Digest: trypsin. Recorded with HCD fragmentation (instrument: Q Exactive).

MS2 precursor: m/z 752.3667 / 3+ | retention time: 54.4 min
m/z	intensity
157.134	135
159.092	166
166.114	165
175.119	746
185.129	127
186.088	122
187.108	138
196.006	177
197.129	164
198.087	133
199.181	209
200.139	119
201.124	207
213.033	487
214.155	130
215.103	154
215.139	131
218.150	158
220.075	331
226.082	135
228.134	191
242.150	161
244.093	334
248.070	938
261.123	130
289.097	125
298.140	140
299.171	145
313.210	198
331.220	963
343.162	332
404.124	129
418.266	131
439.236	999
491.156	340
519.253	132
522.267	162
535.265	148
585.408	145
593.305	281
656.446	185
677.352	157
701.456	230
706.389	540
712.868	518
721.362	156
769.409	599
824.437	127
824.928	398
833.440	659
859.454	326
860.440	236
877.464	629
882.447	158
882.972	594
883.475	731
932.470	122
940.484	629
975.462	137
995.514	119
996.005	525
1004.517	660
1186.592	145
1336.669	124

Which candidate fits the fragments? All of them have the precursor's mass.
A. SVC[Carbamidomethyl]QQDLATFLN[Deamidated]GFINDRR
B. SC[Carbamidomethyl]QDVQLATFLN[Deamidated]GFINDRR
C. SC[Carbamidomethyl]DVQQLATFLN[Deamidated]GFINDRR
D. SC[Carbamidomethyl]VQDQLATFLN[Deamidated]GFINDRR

Answer: B
How many b and y ions match? 9 for A, 14 for B, 11 for C and 11 for D.

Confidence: 99%
Fragment annotation: 157.134 (int LA-CO); 166.114 (y2++); 175.119 (y1+); 185.129 (int LA); 187.108 (int DV-CO); 200.139 (int VQ-CO); 214.155 (int QL-CO); 215.103 (int DV); 220.075 (a2+); 228.134 (int VQ); 242.150 (int QL); 244.093 (int QD); 248.070 (b2+); 289.097 (int C[Carbamidomethyl]Q); 313.210 (y2-H2O+); 331.220 (y2+); 343.162 (int QDV); 404.124 (int C[Carbamidomethyl]QD); 439.236 (y7++); 491.156 (b4+); 677.352 (y11++); 712.868 (y12++); 769.409 (y13++); 824.437 (y14-H2O++); 824.928 (y14-NH3++); 833.440 (y14++); 859.454 (y7-H2O+); 860.440 (y7-NH3+); 877.464 (y7+); 882.972 (y15++); 883.475 (y15++ iso1); 940.484 (y16++); 975.462 (y8-NH3+); 995.514 (y17-H2O++); 996.005 (y17-NH3++); 1004.517 (y17++); 1336.669 (y11-NH3+)